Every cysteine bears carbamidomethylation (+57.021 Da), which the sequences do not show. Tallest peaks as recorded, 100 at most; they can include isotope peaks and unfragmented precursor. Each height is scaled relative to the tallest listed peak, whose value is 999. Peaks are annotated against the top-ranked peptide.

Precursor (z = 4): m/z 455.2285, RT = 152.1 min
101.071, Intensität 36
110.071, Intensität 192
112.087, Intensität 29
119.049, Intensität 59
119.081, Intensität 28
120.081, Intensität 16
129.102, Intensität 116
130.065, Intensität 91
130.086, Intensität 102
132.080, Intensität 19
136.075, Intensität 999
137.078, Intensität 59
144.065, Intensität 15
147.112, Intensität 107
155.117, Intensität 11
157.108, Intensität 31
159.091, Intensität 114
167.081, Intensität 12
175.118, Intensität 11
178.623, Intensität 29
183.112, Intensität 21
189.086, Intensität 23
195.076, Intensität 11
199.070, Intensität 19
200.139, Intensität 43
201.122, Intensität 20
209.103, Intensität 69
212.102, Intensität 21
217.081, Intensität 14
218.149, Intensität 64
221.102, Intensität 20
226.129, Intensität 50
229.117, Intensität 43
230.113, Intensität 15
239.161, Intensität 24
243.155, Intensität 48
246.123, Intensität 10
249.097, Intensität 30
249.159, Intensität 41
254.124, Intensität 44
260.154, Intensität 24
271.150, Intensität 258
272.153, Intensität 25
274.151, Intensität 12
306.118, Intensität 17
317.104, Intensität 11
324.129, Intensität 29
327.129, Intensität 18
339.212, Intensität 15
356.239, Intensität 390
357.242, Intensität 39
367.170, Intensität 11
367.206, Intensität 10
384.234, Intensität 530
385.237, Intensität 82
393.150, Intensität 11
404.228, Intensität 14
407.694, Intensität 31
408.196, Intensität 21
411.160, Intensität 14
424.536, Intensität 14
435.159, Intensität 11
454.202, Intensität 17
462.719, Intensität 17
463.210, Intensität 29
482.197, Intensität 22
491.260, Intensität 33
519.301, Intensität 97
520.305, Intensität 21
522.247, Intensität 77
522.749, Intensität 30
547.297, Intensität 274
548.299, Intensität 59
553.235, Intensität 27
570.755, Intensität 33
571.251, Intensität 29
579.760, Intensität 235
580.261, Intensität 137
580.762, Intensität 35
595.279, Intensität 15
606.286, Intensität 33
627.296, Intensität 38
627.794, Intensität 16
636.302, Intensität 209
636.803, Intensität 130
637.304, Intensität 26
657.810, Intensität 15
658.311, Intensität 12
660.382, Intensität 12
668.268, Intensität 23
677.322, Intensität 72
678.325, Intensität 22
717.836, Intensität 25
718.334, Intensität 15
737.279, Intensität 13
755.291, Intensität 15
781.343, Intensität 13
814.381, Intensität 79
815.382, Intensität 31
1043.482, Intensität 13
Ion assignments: 147.112 -> y1 +K | 218.149 -> y2 +A | 404.228 -> y3 +W | 491.260 -> y4 +S | 606.286 -> y5 +D | 677.322 -> y6 +A | 814.381 -> y7 +H | 407.694 -> y7++ | 1043.482 -> y9 +TQ | 522.247 -> y9++ | 579.760 -> y10++ +D | 636.302 -> y11++ +L | 424.536 -> y11+++ | 717.836 -> y12++ +Y | 271.150 -> b2 +RN | 384.234 -> b3 +I | 547.297 -> b4 +Y | 274.151 -> b4++ | 660.382 -> b5 +L | 129.102 -> y1-H2O | 130.086 -> y1-NH3 | 200.139 -> y2-H2O | 201.122 -> y2-NH3 | 462.719 -> y8-H2O++ | 463.210 -> y8-NH3++ | 570.755 -> y10-H2O++ | 627.296 -> y11-H2O++ | 254.124 -> b2-NH3 | 367.206 -> b3-NH3 | 243.155 -> a2 | 356.239 -> a3 | 519.301 -> a4 | 189.086 -> internal DT-CO | 199.070 -> internal DT-H2O | 209.103 -> internal HA | 212.102 -> internal TQ-H2O | 217.081 -> internal DT | 229.117 -> internal LD | 230.113 -> internal TQ | 324.129 -> internal HAD | 367.170 -> internal TQH | 411.160 -> internal HADS | 482.197 -> internal DTQH | 101.071 -> Imm-Q | 110.071 -> Imm-H | 112.087 -> Imm-R-NH3 | 136.075 -> Imm-Y | 159.091 -> Imm-W | 137.078 -> Imm-Y isotope | 272.153 -> b2 isotope | 357.242 -> a3 isotope | 385.237 -> b3 isotope | 408.196 -> y7++ isotope | 520.305 -> a4 isotope | 522.749 -> y9++ isotope | 548.299 -> b4 isotope | 580.261 -> y10++ isotope | 580.762 -> y10++ 2nd isotope | 627.794 -> y11-H2O++ isotope | 636.803 -> y11++ isotope | 637.304 -> y11++ 2nd isotope | 678.325 -> y6 isotope | 718.334 -> y12++ isotope | 815.382 -> y7 isotope
Proposed sequence: RNIYLDTQHADSWAK (confidence 0.99)
Precursor error: -0.4 ppm | Share of listed intensity explained: 87% | Backbone bonds with an ion: 12 of 14 | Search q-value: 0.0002 | Source protein: Prion-like-, putative (Bma-ketn-1, A0A4E9FQM8)

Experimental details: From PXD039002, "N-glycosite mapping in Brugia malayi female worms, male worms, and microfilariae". Taxon: Brugia malayi. Conditions of this sample: material: whole worms; time: adult male; treatment: PNGase F deglycosylation in 18O water; extract: total tryptic peptides (no enrichment). Digestion enzyme: trypsin. These spectra were measured on Q Exactive.